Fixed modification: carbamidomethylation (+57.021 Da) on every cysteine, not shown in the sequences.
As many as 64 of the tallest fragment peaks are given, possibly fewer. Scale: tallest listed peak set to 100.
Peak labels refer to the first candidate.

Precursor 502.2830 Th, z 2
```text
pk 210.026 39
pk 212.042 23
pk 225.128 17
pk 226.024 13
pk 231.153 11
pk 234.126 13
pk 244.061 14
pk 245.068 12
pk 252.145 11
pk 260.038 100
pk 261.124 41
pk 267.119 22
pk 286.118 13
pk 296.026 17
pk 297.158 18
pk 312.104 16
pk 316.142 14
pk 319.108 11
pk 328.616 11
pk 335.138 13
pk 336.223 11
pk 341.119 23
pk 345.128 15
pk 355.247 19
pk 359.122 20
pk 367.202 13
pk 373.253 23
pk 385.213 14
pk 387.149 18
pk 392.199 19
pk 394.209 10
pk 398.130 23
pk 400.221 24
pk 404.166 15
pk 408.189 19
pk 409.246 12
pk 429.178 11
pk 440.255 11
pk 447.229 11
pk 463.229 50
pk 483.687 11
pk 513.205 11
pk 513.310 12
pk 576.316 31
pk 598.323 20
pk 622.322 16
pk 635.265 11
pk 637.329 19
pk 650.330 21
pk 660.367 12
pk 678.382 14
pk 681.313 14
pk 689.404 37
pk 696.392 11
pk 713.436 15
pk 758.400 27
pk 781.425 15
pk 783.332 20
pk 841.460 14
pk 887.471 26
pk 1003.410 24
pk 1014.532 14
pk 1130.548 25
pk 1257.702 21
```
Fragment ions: b3-H2O (297.16), y3 (392.20), y4 (463.23), y5 (576.32), y6 (689.40), y8-NH3 (887.47)
Proposed sequence: VSQLIAMNK
Conf.: probable
Molecular formula: C43H78N12O13S | Error: -1.7 ppm | Matched intensity: 15% | Backbone bonds with an ion: 4 of 8 | Protein match: Mitochondrial COX1 translation regulator PET309 (PET309, P32522) | Location: 782-790 | Measured neutral mass: 1002.551 Da | Order not fixed by the main ion series: V1-Q3, M7-K9

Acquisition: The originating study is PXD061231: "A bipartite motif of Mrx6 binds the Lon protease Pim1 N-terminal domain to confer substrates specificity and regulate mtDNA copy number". Sample from Saccharomyces cerevisiae. Conditions of this sample: material: mitochondria. Proteins were subjected to digestion with trypsin. MS/MS acquired on impact II. Processing: isotope clusters collapsed and converted to charge 1; other peaks left as measured.